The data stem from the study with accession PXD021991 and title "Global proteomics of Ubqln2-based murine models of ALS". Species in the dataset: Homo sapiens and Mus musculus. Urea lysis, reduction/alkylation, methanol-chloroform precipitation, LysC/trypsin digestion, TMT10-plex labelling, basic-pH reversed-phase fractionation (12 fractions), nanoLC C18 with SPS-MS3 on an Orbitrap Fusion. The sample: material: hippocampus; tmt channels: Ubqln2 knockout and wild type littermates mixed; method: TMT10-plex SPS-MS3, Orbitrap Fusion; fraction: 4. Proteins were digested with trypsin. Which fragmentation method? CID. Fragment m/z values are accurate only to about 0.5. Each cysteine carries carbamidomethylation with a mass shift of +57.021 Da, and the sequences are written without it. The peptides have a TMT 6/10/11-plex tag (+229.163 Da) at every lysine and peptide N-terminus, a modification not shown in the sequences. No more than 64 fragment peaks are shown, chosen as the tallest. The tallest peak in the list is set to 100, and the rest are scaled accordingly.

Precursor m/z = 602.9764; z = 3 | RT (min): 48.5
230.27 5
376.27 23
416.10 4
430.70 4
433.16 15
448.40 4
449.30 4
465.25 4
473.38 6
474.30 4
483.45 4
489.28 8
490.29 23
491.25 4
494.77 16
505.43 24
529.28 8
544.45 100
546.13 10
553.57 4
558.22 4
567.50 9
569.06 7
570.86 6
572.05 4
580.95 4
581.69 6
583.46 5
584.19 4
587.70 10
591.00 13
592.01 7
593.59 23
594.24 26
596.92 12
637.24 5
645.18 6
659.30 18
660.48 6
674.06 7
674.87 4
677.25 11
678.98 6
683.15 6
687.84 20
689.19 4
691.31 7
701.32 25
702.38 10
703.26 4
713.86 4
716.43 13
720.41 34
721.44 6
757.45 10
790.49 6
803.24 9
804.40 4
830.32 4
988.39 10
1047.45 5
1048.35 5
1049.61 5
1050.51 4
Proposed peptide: DSLEEGQVDDGGK - 99%
Mods: only the fixed ones; Monoisotopic mass: 1805.9049 Da; Error: +1.4 ppm; Explained intensity: 47%; Source protein: Transmembrane and coiled-coil domains protein 1 (Tmcc1, Q69ZZ6); Organism: Mus musculus; Residues the ladder does not order: D1-E4
Labelled peaks: y1+ at 376.27; b6++ at 430.70; y2+ at 433.16; y3+ at 490.29; y3+ isotope at 491.25; b7++ at 494.77; b8++ at 544.45; y9++ at 567.50; p-H2O+++ at 596.92; b10++ at 659.30; b11++ at 687.84; b12++ at 716.43; y5+ at 720.41; y5+ isotope at 721.44; b5+ at 803.24; b5+ isotope at 804.40; b7+ at 988.39